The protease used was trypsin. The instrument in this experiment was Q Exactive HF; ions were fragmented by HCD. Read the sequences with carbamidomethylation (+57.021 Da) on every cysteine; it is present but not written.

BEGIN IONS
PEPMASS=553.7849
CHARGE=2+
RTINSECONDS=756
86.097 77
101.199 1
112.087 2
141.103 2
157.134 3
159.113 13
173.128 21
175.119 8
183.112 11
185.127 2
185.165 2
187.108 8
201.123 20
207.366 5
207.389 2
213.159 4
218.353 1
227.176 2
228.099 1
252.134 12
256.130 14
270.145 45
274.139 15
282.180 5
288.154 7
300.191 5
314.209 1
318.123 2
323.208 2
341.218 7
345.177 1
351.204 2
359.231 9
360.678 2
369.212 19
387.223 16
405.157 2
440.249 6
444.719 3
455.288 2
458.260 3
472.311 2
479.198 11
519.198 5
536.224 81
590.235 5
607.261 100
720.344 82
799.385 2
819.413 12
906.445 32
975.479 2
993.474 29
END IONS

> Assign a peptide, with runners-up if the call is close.
ISSVLAGGSCR - firm

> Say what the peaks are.
86.097 L/I immonium
112.087 R-NH3 immonium
157.134 int. LA-CO
159.113 int. SV-CO
173.128 a2
175.119 y1
183.112 b2-H2O
185.127 int. LA
185.165 int. VL-CO
187.108 int. SV
201.123 b2
213.159 int. VL
256.130 int. SSV-H2O
270.145 b3-H2O
274.139 int. SSV
282.180 int. SVL-H2O
288.154 b3
300.191 int. SVL
318.123 y2-NH3
341.218 int. VLAG
359.231 a4
360.678 y7++
369.212 b4-H2O
387.223 b4
405.157 y3-NH3
444.719 y9-H2O++
479.198 y4
519.198 y5-NH3
536.224 y5
590.235 y6-NH3
607.261 y6
720.344 y7
819.413 y8
906.445 y9
993.474 y10

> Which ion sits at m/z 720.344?
m/z 720.344 is due to y7, that is, the last 7 residues (LAGGSCR), charge 1+.

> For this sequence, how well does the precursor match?
Using the theoretical m/z of 553.7848, one obtains an error of +0.2 ppm.

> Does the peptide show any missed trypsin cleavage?
Zero.